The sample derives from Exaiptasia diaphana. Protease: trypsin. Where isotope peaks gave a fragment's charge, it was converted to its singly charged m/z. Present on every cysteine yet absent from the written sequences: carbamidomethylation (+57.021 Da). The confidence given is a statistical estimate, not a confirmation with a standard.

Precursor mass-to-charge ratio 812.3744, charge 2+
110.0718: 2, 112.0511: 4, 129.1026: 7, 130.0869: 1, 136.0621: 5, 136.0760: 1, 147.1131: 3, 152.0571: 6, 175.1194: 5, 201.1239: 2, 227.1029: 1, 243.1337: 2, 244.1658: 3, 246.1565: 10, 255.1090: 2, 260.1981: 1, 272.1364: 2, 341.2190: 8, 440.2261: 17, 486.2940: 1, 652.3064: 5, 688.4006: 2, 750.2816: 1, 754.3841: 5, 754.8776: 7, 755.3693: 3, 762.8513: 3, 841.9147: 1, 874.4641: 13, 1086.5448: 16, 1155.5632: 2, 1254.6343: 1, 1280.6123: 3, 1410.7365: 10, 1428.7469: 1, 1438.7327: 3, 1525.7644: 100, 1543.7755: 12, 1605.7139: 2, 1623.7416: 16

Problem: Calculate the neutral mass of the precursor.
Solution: Result 1622.734 Da; calc: (m/z − 1.00728) × 2.

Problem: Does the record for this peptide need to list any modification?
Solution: Yep: phosphorylation on S4.

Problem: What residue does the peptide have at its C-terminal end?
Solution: R = arginine.

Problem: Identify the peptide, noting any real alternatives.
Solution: DRVS[+79.9663]PDGEISIEAR, firm

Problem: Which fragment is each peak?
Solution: 175.1194 [y1], 246.1565 [y2], 688.4006 [y6], 874.4641 [y8], 1086.5448 [y10], 272.1364 [b2], 750.2816 [b6], 1155.5632 [y11-98], 1254.6343 [y12-98], 1410.7365 [y13-98], 255.1090 [b2-17], 440.2261 [b4-98], 652.3064 [b6-98], 1280.6123 [b12-98], 1623.7416 [parent]